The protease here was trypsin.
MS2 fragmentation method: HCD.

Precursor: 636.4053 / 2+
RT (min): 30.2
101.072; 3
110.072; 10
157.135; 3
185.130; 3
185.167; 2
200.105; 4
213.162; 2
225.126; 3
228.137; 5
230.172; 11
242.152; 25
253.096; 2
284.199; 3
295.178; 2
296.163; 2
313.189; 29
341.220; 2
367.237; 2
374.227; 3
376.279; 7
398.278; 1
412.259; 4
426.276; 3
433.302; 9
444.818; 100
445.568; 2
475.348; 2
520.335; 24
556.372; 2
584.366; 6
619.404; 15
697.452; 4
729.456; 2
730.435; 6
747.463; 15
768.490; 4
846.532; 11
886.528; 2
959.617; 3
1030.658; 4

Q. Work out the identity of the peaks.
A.
m/z 376.279: y1 +K(tmt)
m/z 433.302: y2 +G
m/z 520.335: y3 +S
m/z 619.404: y4 +V
m/z 747.463: y5 +Q
m/z 846.532: y6 +V
m/z 959.617: y7 +L
m/z 1030.658: y8 +A
m/z 242.152: b2 +IQ
m/z 313.189: b3 +A
m/z 426.276: b4 +L
m/z 729.456: y5-H2O
m/z 730.435: y5-NH3
m/z 225.126: b2-NH3
m/z 295.178: b3-H2O
m/z 296.163: b3-NH3
m/z 398.278: a4
m/z 157.135: int AL-CO
m/z 185.130: int AL
m/z 185.167: int LV-CO
m/z 200.105: int QA
m/z 213.162: int LV
m/z 228.137: int VQ
m/z 284.199: int ALV
m/z 341.220: int LVQ
m/z 412.259: int QALV
m/z 101.072: immonium Q
m/z 230.172: whole tag

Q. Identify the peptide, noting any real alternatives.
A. IQALVQVSGK(tmt)
Match confidence: 99%

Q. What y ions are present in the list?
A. y1, y2, y3, y4, y5, y6, y7 and y8.

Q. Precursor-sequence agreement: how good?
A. The deviation from the calculated m/z of 636.3979 is +11.7 ppm.